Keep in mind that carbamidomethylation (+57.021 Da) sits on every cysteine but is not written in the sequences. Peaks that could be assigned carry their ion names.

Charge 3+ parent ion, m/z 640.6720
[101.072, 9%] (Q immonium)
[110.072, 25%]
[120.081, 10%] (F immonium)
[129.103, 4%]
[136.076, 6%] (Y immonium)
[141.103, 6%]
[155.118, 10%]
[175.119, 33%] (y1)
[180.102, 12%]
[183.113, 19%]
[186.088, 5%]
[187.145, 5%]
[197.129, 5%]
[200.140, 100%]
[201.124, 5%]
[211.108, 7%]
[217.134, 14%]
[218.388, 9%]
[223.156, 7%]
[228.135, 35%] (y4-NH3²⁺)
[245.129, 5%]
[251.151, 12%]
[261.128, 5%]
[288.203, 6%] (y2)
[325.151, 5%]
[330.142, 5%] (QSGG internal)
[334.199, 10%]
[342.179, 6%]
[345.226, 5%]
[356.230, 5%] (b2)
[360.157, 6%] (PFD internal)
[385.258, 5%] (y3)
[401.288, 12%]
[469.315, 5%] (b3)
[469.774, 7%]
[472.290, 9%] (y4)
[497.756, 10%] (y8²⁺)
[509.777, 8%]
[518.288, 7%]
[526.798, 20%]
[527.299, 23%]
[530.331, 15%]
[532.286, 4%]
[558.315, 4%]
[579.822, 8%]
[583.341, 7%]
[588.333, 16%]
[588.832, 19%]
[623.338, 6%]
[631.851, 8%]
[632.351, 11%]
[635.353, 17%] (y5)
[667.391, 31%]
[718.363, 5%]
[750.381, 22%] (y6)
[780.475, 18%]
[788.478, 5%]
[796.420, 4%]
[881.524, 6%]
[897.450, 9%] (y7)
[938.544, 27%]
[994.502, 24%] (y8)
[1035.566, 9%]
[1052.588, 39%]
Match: K(gg)ILQSGGQPFDYSPIR, 0.99
Molecular formula: C86H134N24O26 | Monoisotopic mass: 1918.9901 Da | Mass error: +2.1 ppm | Share of listed intensity explained: 27% | Bond coverage: 10 of 15 | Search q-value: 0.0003 | Residues whose order the peaks leave open: K1-I2, Q4-Q8
Looks chimeric with: NLNGTLHELLR, charge 2, m/z 640.36; its peaks: 342.179: b3 | 401.288: y3 | 530.331: y4 | 667.391: y5 | 780.475: y6 | 881.524: y7 | 938.544: y8 | 1052.588: y9

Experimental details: Sample source (organism): Homo sapiens. The study develops a data-independent acquisition workflow for antibody-enriched diGly (ubiquitin remnant) peptides and applies it to TNF signaling and the circadian ubiquitinome in human cell lines. Sample details: strain: U2OS; material: cells; treatment: MG132 (proteasome inhibitor); dose: 10 µM; time: 4 h; medium: DMEM with 10% fetal bovine serum; extract: diGly (K-ε-GG) antibody enrichment; fraction: pool P2. Digestion was done with trypsin. The mass spectrometer used was Q Exactive, with HCD as the fragmentation method.